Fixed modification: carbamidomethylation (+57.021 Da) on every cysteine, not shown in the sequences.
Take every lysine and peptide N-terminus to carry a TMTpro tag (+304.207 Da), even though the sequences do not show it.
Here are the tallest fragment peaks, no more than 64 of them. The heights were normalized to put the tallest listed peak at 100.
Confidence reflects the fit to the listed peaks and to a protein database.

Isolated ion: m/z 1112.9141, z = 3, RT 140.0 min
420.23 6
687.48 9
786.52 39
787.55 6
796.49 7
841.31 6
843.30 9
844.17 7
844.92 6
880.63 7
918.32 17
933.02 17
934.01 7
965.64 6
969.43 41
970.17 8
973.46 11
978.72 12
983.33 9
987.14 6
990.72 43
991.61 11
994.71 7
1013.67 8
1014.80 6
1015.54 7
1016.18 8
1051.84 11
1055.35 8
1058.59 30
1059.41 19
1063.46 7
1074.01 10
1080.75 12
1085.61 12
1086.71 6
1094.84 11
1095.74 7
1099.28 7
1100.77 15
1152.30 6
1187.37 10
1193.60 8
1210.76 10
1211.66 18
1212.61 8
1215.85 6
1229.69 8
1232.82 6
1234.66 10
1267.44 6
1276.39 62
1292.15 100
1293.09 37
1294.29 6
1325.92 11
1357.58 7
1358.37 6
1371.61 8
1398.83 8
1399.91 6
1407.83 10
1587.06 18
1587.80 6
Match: DPGIVPQEAPVGNSLSELSEENFDGK
Match confidence: 85%
Could also be: another sequence or form, 15%
Formula: C133[13C]14H232N32[15N]4O51
Precursor error: +5.6 ppm
Explained intensity: 26%
Backbone bonds with an ion: 8 of 25
Observed mass: 3335.720 Da
Residues the ladder does not order: P2-I4, P6-E8, P10-V11, G12-L18, S19-E20, E21-K26
Assigned peaks: {"b1": 420.23, "b4": 687.48, "b5": 786.52, "b5 13C": 787.55, "y15(2+)": 965.64, "b7-NH3": 994.71, "y6": 1013.67, "y6 13C": 1014.80, "y17(2+)": 1063.46, "y18(2+)": 1099.28, "b9-H2O": 1193.60, "b9": 1211.66, "b9 13C": 1212.61, "y8": 1229.69, "y21(2+)": 1276.39, "y22(2+)": 1325.92, "b11": 1407.83}

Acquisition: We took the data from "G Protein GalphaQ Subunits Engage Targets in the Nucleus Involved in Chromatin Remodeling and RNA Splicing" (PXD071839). The sample comes from Homo sapiens. Experimental condition: strain: HEK293A; material: cells; extract: streptavidin pulldown of biotinylated proteins; multiplexed conditions: Galphaq(Q209L)-TurboID, Galphaq(wild type)-TurboID, TurboID-CaaX control. The proteins underwent trypsin digestion. Instrument: Orbitrap Fusion, CID. Low-resolution MS/MS; allow 0.5 m/z on fragment masses.